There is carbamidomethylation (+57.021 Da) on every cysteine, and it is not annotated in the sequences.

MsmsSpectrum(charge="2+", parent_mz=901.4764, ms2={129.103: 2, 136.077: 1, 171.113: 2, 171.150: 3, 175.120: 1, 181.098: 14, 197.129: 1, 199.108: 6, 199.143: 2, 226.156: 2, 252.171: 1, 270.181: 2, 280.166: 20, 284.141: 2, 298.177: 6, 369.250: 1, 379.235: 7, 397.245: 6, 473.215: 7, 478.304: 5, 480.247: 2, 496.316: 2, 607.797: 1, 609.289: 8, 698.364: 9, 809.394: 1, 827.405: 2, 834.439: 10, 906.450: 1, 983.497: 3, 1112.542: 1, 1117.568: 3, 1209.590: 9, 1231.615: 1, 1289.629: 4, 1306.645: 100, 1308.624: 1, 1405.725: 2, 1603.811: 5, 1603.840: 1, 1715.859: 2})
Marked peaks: [(473.215, "y4"), (698.364, "y6"), (827.405, "y7"), (983.497, "y9"), (1112.542, "y10"), (1209.590, "y11"), (1306.645, "y12"), (1405.725, "y13"), (1603.811, "y15"), (199.143, "b2"), (397.245, "b4"), (496.316, "b5"), (809.394, "y7-H2O"), (1289.629, "y12-NH3"), (379.235, "b4-H2O"), (478.304, "b5-H2O"), (171.150, "a2"), (369.250, "a4"), (171.113, "int(PT-CO)"), (181.098, "int(PT-H2O)"), (197.129, "int(VP)"), (199.108, "int(PT)"), (226.156, "int(PK)"), (280.166, "int(VPT-H2O)"), (284.141, "int(PW)"), (298.177, "int(VPT)"), (480.247, "int(PPEGV)"), (609.289, "int(PPEGVE)")]
Suggested sequence: VVPTVPPEGVEPKPWNG
Match confidence: 99%
Elemental formula: C84H128N20O24
Precursor error: -1.5 ppm
Intensity explained: 89%
Bond coverage: 9 of 16
From protein: SGT1 protein (SMACR_03192, A0A8S9A196)
Protein's organism: Sordaria macrospora
Observed mass: 1800.938 Da
Order taken from the database: P3-T4, G9-V10, P12-K13, P14-G17

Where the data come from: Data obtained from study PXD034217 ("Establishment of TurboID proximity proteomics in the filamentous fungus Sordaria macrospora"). The material is from Sordaria macrospora. Sample details: material: mycelium; medium: Sordaria Westergaard's medium with 50 nM biotin and 40 mg/L arginine; time: 4 days growth; treatment: biotin boost 10 µM, 30 min; extract: biotin affinity purification (Strep-Tactin). Cleaved with trypsin. The instrument used was Q Exactive HF. Where isotope peaks gave a fragment's charge, it was converted to its singly charged m/z.